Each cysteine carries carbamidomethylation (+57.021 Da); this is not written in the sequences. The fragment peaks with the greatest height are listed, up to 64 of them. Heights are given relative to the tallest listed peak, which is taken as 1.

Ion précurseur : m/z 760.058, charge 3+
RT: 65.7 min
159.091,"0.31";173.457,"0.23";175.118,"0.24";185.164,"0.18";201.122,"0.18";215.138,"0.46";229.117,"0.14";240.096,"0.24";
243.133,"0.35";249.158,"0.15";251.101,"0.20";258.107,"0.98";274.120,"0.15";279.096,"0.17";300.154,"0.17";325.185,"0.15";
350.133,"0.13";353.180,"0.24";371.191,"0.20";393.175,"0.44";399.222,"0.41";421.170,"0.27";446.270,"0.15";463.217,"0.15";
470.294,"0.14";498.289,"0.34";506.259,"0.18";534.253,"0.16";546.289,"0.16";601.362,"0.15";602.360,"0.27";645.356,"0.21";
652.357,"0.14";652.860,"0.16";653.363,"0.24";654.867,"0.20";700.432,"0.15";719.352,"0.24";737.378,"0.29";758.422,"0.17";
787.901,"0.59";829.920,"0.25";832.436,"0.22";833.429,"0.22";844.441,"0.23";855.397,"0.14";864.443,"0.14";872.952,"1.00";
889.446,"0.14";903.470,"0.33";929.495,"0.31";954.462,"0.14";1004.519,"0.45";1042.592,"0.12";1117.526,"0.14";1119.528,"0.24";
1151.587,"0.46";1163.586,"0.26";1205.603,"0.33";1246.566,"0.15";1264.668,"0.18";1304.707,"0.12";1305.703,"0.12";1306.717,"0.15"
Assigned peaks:
  175.12 y1
  601.36 y5
  700.43 y6
  737.38 y13++
  787.90 y14++
  844.44 y15++
  872.95 y16++
  929.50 y17++
  258.11 b3
  421.17 b4
  534.25 b5
  864.44 y16-NH3++
  240.10 b3-H2O
  393.18 a4
  506.26 a5
  300.15 VEA internal
  350.13 ADY internal
  463.22 ADYL internal
Possible peptides:
  AADYLGLTGNTDEEKVEALIR - fairly confident, 90%
Modified residues: none; Monoisotopic mass: 2277.1489 Da; Intensity explained: 36%; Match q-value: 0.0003; Precursor neutral mass: 2277.152 Da; Order not fixed by the main ion series: A1-D3, G9-K15, E17-I20

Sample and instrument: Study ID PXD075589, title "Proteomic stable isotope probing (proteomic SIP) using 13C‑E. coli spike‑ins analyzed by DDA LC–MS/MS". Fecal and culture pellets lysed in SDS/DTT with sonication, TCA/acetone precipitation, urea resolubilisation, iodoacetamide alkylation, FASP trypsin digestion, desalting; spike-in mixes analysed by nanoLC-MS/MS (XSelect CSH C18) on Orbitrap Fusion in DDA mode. Proteins were digested with trypsin. Measured on Orbitrap Fusion (HCD).